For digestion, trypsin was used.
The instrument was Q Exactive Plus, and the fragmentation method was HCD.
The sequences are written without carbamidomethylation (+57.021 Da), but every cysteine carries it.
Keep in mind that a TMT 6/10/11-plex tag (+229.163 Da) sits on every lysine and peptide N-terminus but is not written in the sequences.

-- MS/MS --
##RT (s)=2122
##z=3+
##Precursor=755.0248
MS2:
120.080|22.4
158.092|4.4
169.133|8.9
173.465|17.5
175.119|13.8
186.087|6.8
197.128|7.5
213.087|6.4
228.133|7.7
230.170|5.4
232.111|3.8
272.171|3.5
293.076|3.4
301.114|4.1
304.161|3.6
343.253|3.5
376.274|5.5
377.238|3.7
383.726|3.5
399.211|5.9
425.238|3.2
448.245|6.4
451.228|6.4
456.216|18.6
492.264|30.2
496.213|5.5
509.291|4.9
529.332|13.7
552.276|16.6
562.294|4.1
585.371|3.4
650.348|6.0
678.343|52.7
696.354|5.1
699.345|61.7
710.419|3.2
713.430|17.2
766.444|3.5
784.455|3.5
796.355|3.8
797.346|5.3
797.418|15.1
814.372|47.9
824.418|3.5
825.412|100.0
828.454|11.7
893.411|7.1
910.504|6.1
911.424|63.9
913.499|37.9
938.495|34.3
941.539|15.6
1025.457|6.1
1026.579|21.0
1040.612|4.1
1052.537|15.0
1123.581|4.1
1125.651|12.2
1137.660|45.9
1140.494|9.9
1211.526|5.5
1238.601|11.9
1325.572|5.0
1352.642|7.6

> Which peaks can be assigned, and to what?
* 175.119 = y(1) +R
* 304.161 = y(2) +E
* 451.228 = y(3) +F
* 552.276 = y(4) +T
* 699.345 = y(5) +F
* 814.372 = y(6) +N[+0.9840]
* 911.424 = y(7) +P
* 456.216 = y(7)²⁺
* 1025.457 = y(8) +N
* 1140.494 = y(9) +D
* 1211.526 = y(10) +A
* 1325.572 = y(11) +N
* 377.238 = b(1) +F
* 492.264 = b(2) +D
* 678.343 = b(3) +W
* 825.412 = b(4) +F
* 938.495 = b(5) +L
* 1052.537 = b(6) +N
* 1123.581 = b(7) +A
* 1238.601 = b(8) +D
* 1352.642 = b(9) +N
* 158.092 = y(1)-NH3
* 796.355 = y(6)-H2O
* 797.346 = y(6)-NH3
* 893.411 = y(7)-H2O
* 650.348 = a(3)
* 797.418 = a(4)
* 910.504 = a(5)
* 186.087 = int NA
* 213.087 = int PN[+0.9840]
* 228.133 = int LN
* 301.114 = int NAD
* 120.080 = imm F
* 230.170 = cleaved tag

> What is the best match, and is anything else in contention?
FDWFLNADNPN[+0.9840]FTFER
Assignment confidence: confident
Not ruled out: none found

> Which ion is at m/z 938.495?
Ion: b(5). m/z: 938.495. Corresponds to the first 5 residues (FDWFL), charge 1+.